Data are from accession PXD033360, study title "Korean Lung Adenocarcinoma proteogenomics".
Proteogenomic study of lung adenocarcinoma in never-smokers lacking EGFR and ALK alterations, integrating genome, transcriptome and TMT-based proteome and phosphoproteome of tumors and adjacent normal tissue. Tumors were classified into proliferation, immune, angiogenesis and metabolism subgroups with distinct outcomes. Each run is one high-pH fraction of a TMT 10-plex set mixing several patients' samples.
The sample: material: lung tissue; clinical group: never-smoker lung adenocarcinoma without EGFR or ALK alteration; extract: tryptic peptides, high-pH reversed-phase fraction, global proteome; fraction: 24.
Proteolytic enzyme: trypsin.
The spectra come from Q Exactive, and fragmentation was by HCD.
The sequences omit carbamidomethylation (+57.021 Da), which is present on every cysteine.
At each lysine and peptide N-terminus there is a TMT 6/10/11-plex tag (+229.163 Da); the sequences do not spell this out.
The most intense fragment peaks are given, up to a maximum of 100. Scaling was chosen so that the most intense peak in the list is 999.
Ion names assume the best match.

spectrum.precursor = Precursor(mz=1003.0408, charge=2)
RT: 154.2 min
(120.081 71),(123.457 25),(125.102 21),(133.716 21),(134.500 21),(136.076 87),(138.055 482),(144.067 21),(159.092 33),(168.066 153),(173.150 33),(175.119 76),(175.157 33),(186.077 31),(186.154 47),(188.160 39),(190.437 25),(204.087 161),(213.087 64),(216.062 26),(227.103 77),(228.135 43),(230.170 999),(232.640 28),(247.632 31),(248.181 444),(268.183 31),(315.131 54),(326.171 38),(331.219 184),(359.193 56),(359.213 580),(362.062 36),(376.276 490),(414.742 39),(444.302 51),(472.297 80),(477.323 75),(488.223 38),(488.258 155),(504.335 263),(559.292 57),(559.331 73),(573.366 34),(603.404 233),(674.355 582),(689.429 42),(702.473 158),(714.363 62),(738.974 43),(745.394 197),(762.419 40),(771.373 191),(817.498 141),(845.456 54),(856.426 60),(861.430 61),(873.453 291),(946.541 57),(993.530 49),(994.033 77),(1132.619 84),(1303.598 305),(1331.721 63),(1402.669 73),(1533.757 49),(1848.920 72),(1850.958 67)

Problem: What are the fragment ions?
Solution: 376.28 y1 +K | 504.34 y2 +Q | 603.40 y3 +V | 702.47 y4 +V | 817.50 y5 +D | 946.54 y6 +E | 1132.62 y7 +W | 1331.72 y9 +AQ | 359.21 b1 +E | 472.30 b2 +I | 559.33 b3 +S | 674.36 b4 +D | 745.39 b5 +A | 873.45 b6 +Q | 1303.60 b9 +WED | 1402.67 b10 +V | 856.43 b6-NH3 | 331.22 a1 | 444.30 a2 | 845.46 a6 | 994.03 precursor-H2O^2 | 228.14 internal VQ | 315.13 internal DAQ | 159.09 W immonium | 230.17 intact tag

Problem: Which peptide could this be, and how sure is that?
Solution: EISDAQWEDVVQK 90%

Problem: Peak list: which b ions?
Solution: b1, b2, b3, b4, b5, b6, b9 and b10.

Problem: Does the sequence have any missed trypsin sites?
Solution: None present.

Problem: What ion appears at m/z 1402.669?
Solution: m/z 1402.669 represents b10, namely the first 10 residues (EISDAQWEDV), charge 1+.

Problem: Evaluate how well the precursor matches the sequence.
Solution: Computed m/z 1003.0358, giving +5.0 ppm error.